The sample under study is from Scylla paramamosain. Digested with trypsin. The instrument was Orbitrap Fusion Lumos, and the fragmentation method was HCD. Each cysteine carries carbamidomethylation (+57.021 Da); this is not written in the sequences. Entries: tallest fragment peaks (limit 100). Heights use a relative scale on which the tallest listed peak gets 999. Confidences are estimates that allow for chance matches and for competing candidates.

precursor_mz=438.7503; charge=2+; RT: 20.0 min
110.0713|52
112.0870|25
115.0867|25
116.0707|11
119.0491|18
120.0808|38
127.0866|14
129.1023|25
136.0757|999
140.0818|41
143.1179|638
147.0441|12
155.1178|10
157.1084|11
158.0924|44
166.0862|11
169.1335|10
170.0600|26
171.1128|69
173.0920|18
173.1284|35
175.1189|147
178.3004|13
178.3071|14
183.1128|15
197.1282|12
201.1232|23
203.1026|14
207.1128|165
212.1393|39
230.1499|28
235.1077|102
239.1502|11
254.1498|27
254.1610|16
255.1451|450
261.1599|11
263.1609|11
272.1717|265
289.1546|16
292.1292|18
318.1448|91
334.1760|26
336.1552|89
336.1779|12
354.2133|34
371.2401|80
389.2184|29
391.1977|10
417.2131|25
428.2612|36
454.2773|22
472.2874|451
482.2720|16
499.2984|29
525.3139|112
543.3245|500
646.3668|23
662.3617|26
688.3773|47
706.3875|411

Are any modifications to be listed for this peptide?
No, none to report.

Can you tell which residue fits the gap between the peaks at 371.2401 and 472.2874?
Gap of 101.0473 observed, consistent with residue mass 101.0477 for threonine (T).

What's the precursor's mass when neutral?
875.486 Da, from (m/z − 1.00728) × 2.

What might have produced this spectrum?
GIYATVPR, 99%

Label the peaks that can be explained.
[(112.0870, "immonium R-NH3"), (136.0757, "immonium Y"), (143.1179, "a2"), (157.1084, "y1-H2O"), (158.0924, "y1-NH3"), (169.1335, "internal-VP-CO"), (171.1128, "b2"), (173.0920, "internal-AT"), (173.1284, "internal-TV-CO"), (175.1189, "y1"), (183.1128, "internal-TV-H2O"), (197.1282, "internal-VP"), (201.1232, "internal-TV"), (207.1128, "internal-YA-CO"), (235.1077, "internal-YA"), (254.1610, "y2-H2O"), (255.1451, "y2-NH3"), (263.1609, "y5-H2O^2+"), (272.1717, "y2"), (318.1448, "internal-YAT-H2O"), (334.1760, "b3"), (336.1552, "internal-YAT"), (354.2133, "y3-NH3"), (371.2401, "y3"), (454.2773, "y4-H2O"), (472.2874, "y4"), (525.3139, "y5-H2O"), (543.3245, "y5"), (688.3773, "y6-H2O"), (706.3875, "y6")]

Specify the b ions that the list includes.
b2 and b3.